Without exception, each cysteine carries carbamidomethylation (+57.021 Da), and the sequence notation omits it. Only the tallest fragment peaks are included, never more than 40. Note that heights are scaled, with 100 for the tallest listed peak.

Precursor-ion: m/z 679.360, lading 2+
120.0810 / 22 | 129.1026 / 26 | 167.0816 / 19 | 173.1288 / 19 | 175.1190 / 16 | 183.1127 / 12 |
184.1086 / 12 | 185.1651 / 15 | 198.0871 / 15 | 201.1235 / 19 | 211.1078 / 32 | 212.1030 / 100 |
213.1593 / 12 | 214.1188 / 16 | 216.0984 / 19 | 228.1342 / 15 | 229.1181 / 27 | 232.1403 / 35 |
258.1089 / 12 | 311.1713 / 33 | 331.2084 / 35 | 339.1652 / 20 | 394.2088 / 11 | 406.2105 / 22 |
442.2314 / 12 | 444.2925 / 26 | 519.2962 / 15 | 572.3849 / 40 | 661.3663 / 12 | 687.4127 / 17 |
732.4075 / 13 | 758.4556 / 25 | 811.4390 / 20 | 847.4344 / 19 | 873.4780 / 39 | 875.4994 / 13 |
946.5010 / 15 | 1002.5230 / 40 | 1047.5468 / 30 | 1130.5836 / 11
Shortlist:
#1 PNVTVDAAALCVK (confidence 0.99)
Chemical formula: C58H100N16O19S | Share of listed intensity explained: 37% | Bonds covered: 8 of 12 | Precursor neutral mass: 1356.705 Da | Residues the ladder does not order: P1-N2, C11-K13
Peaks accounted for:
  406.2105 y3
  519.2962 y4
  661.3663 y6
  732.4075 y7
  847.4344 y8
  946.5010 y9
  1047.5468 y10
  212.1030 b2
  311.1713 b3
  129.1026 y1-H2O
  394.2088 b4-H2O
  184.1086 a2
  214.1188 int AAA
  258.1089 int DAA

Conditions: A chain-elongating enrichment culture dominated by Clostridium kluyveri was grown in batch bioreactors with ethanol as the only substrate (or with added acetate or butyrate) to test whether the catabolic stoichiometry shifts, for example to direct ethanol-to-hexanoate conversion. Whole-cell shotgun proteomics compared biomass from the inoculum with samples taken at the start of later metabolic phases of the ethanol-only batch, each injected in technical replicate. Conditions of this sample: organism: Clostridium kluyveri-dominated enrichment culture; material: cell pellet; medium: mineral medium. Enzyme used for proteolysis: trypsin. Acquisition: HCD on Q Exactive.